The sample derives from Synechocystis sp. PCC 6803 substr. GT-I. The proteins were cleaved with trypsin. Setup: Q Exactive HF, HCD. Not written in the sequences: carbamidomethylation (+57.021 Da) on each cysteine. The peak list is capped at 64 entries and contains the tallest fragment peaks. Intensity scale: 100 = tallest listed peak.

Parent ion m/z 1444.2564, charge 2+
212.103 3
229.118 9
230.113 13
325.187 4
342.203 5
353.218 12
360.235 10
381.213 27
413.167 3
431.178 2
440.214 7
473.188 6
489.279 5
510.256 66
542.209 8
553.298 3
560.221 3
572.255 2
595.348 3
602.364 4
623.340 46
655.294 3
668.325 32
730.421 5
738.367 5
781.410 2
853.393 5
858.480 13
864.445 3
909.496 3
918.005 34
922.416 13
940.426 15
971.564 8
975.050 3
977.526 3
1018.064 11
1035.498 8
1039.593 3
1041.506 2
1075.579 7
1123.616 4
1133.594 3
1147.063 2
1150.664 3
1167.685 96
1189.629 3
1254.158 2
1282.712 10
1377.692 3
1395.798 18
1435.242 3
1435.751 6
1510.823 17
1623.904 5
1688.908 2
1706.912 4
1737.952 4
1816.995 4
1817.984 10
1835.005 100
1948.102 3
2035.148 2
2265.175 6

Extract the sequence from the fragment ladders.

Since the precursor at m/z 1444.2564 has charge 2+, its neutral mass is 2886.498 Da.

Reading from the C-terminal end, the y series starts at water plus a proton (19.018):
y ion 360.235: +341.217 = a gap, left open
y ion 489.279: +129.044 = E
y ion 602.364: +113.085 = L/I
y ion 730.421: +128.057 = Q
y ion 858.480: +128.059 = Q
y ion 971.564: +113.084 = L/I
y ion 1167.685: +196.121 = perhaps P + V (order unknown)
y ion 1282.712: +115.027 = D
y ion 1395.798: +113.086 = L/I
y ion 1510.823: +115.025 = D
y ion 1623.904: +113.081 = L/I
y ion 1737.952: +114.048 = N
y ion 1835.005: +97.053 = P
y ion 1948.102: +113.097 = L/I
y ion 2265.175: +317.073 = a gap, left open
Whole peptide (MH+) minus the last y ion: 622.33 = a gap, left open

b series, read from the N-terminus, starting from a proton (1.007):
b ion 381.213: +380.206 = a gap, left open
b ion 510.256: +129.043 = E
b ion 623.340: +113.084 = L/I
b ion 738.367: +115.027 = D
b ion 853.393: +115.026 = D
b ion 940.426: +87.033 = S
b ion 1377.692: +437.266 = a gap, left open

Combined: {380.206}ELDDSLPNLDLD{196.121}LQQLE{341.217}. These steps give only the mass of each gap. Mass does not tell L from I, so L stands for either.

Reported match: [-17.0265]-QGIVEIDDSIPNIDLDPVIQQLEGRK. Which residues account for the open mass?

Gap 380.206 -> [-17.0265]-QGIV (380.206)
Gap 196.121 -> PV (196.121)
Gap 341.217 -> GRK (341.218)
Whole peptide: calculated 2886.497 Da, measured 2886.498.

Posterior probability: 0.99
Explained peaks: 212.103 -> internal PN | 229.118 -> internal VE | 325.187 -> internal IPN | 342.203 -> internal IVE | 353.218 -> a4 | 360.235 -> y3 | 381.213 -> b4 | 431.178 -> internal IDDS | 440.214 -> internal PNID | 473.188 -> internal EIDD | 489.279 -> y4 | 510.256 -> b5 | 553.298 -> internal PNIDL | 595.348 -> a6 | 602.364 -> y5 | 623.340 -> b6 | 668.325 -> internal PNIDLD | 730.421 -> y6 | 738.367 -> b7 | 853.393 -> b8 | 858.480 -> y7 | 909.496 -> y16-NH3++ | 918.005 -> y16++ | 922.416 -> b9-H2O | 940.426 -> b9 | 971.564 -> y8 | 1018.064 -> y18++ | 1035.498 -> b10-H2O | 1075.579 -> y19++ | 1150.664 -> y10-NH3 | 1167.685 -> y10 | 1189.629 -> y21++ | 1254.158 -> y22++ | 1282.712 -> y11 | 1377.692 -> b13 | 1395.798 -> y12 | 1435.242 -> p-H2O++ | 1435.751 -> p-NH3++ | 1510.823 -> y13 | 1623.904 -> y14 | 1737.952 -> y15 | 1816.995 -> y16-H2O | 1817.984 -> y16-NH3 | 1835.005 -> y16 | 1948.102 -> y17 | 2265.175 -> y20